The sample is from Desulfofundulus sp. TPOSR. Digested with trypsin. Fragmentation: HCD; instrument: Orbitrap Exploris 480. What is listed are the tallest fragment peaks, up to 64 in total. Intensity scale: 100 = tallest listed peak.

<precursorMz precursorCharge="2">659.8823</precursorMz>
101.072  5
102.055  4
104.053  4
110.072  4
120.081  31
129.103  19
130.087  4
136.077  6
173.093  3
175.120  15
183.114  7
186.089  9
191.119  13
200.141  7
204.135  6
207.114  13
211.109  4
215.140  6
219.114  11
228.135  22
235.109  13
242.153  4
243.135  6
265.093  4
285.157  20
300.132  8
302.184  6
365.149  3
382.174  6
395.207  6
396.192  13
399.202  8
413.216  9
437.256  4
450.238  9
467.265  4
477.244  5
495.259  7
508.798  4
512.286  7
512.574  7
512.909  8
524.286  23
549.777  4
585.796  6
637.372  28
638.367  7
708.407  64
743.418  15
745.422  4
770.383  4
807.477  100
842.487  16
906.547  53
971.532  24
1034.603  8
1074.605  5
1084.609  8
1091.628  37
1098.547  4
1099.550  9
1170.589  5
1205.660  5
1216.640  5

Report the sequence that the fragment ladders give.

Precursor: m/z 659.8823; charge: 2+; neutral mass: 1317.750 Da.

y ions, from the C-terminus, starting at water plus a proton (19.018):
y1 175.120: +156.102 = R
y3 437.256: +262.136 = a gap, perhaps V + Y
y4 524.286: +87.030 = S
y5 637.372: +113.086 = L/I
y6 708.407: +71.035 = A
y7 807.477: +99.070 = V
y8 906.547: +99.070 = V
y9 1034.603: +128.056 = Q
y10 1091.628: +57.025 = G
y11 1205.660: +114.032 = N
Delta mass, final y ion to intact peptide (MH+): 113.10 = L/I

Reading from the N-terminal end, the b series starts at a proton (1.007):
b2 228.135: +227.128 = a gap, perhaps A + R, or L/I + N, or Q + V
b3 285.157: +57.022 = G
b4 413.216: +128.059 = Q
b5 512.286: +99.070 = V

These steps get as far as LNGQVVALS[262.136]R, leaving the gaps open. Leu and Ile weigh the same, so both are written L.

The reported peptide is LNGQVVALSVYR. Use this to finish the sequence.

Gap 262.136 -> VY (262.132)
Its calculated mass is 1317.740 Da, and the precursor gives 1317.750.

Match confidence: 0.99
Peak assignments:
* 807.477 = y7
* 708.407 = y6
* 906.547 = y8
* 1091.628 = y10
* 637.372 = y5
* 524.286 = y4
* 228.135 = b2
* 285.157 = b3
* 175.120 = y1
* 396.192 = b4-NH3
* 186.089 = internal-GQ
* 413.216 = b4
* 1034.603 = y9
* 300.132 = internal-NGQ
* 399.202 = internal-NGQV
* 512.286 = b5
* 495.259 = b5-NH3
* 200.141 = a2
* 136.077 = imm. Y
* 395.207 = b4-H2O
* 101.072 = imm. Q
* 1205.660 = y11
* 1074.605 = y10-NH3
* 437.256 = y3
* 508.798 = y9-H2O++
* 211.109 = b2-NH3